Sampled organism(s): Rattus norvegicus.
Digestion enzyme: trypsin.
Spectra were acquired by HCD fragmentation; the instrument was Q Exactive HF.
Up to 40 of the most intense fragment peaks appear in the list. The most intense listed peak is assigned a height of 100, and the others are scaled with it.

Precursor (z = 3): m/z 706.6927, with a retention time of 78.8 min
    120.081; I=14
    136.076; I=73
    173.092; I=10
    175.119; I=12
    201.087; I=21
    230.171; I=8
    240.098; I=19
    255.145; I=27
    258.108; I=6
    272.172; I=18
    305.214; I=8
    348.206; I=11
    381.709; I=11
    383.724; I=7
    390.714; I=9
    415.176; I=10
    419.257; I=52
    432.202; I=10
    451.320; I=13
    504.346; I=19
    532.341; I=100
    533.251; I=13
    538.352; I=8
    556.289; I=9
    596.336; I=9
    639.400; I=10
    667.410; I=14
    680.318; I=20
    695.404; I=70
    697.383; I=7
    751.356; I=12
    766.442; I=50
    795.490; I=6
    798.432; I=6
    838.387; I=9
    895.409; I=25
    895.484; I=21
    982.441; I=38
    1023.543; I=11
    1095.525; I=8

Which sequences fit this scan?
  [TMTpro]-NLYAEQLSGSAFTC[Carbamidomethyl]PR	99%

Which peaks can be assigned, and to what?
b2 at 532.341, imm(Y) at 136.076, b3 at 695.404, b1 at 419.257, b4 at 766.442, y9 at 982.441, y2-NH3 at 255.145, y8 at 895.409, b5 at 895.484, int(AE) at 201.087, y5 at 680.318, int(EQ-H2O) at 240.098, a2 at 504.346, y2 at 272.172, a3 at 667.410, imm(F) at 120.081, y4 at 533.251, y6 at 751.356, y1 at 175.119, b6 at 1023.543, int(AE-CO) at 173.092, y3-NH3 at 415.176, y3 at 432.202, y7 at 838.387, cleaved tag at 305.214, y10 at 1095.525, int(EQ) at 258.108

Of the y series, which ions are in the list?
y1, y2, y3, y4, y5, y6, y7, y8, y9 and y10.